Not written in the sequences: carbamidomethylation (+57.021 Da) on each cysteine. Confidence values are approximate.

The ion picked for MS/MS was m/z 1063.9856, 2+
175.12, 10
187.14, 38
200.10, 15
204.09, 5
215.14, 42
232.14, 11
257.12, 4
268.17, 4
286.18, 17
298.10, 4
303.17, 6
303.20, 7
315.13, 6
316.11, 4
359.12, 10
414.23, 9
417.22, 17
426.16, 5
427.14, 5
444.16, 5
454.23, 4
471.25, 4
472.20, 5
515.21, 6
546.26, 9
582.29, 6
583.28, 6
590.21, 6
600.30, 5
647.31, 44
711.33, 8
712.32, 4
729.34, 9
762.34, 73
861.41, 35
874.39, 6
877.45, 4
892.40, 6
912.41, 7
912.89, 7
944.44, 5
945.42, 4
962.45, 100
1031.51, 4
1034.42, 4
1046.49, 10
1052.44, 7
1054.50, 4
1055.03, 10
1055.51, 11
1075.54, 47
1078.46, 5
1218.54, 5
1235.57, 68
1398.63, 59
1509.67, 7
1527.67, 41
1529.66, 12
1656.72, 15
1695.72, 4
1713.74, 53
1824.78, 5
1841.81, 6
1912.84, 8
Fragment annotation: 175.12 [y1], 232.14 [y2], 303.17 [y3], 417.22 [y4], 546.26 [y5], 647.31 [y6], 762.34 [y7], 861.41 [y8], 962.45 [y9], 1075.54 [y10], 1235.57 [y11], 1398.63 [y12], 1527.67 [y13], 1656.72 [y14], 1713.74 [y15], 1841.81 [y16], 1912.84 [y17], 215.14 [b2], 286.18 [b3], 414.23 [b4], 471.25 [b5], 600.30 [b6], 729.34 [b7], 892.40 [b8], 1052.44 [b9], 1824.78 [b16], 944.44 [y9-H2O], 945.42 [y9-NH3], 1218.54 [y11-NH3], 1509.67 [y13-H2O], 1695.72 [y15-H2O], 912.89 [y16-NH3 2+], 268.17 [b3-H2O], 454.23 [b5-NH3], 582.29 [b6-H2O], 711.33 [b7-H2O], 712.32 [b7-NH3], 874.39 [b8-H2O], 1034.42 [b9-H2O], 187.14 [a2], 200.10 [internal-AQ], 257.12 [internal-AQG], 298.10 [internal-GEE-H2O], 315.13 [internal-QGE], 316.11 [internal-GEE]
Peptide: TLAQGEEYCITVDTENAGR - firm
Modifications: only the fixed ones
Cleavages seen: 17 of 18
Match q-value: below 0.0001
Precursor neutral mass: 2125.957 Da
Stretches of unproven order: T1-L2

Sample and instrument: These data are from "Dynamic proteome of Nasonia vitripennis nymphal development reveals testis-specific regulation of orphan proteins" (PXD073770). The sample comes from Nasonia vitripennis. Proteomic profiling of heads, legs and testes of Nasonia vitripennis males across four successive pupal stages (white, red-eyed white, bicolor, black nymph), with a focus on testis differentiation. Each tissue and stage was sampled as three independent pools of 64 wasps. Protease: trypsin. Measured on Q Exactive HF.